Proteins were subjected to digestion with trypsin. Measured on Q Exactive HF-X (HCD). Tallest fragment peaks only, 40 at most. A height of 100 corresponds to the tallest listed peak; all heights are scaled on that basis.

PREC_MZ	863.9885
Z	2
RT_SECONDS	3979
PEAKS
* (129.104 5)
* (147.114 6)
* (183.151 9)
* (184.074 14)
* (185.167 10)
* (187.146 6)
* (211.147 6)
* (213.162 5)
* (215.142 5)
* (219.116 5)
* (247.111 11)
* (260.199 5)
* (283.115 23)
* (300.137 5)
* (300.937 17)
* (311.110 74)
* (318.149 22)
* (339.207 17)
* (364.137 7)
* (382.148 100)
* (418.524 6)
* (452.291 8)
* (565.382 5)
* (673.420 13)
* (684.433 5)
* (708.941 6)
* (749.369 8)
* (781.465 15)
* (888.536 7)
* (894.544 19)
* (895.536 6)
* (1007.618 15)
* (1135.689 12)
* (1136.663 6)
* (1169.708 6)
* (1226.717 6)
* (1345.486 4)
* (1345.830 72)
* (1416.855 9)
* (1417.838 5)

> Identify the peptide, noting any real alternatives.
M[+15.9949]YAPLQILSAYSLLK - 99%

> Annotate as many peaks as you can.
147.114: y1 +K
260.199: y2 +L
894.544: y8
1007.618: y9 +I
1135.689: y10 +Q
1345.830: y12 +PL
673.420: y12++
1416.855: y13 +A
708.941: y13++
311.110: b2 +M[+15.9949]Y
382.148: b3 +A
129.104: y1-H2O
781.465: y14-H2O++
247.111: b2-CH4SO
318.149: b3-CH4SO
364.137: b3-H2O
283.115: a2
183.151: int. PL-CO
211.147: int. PL
339.207: int. PLQ
452.291: int. PLQI
565.382: int. PLQIL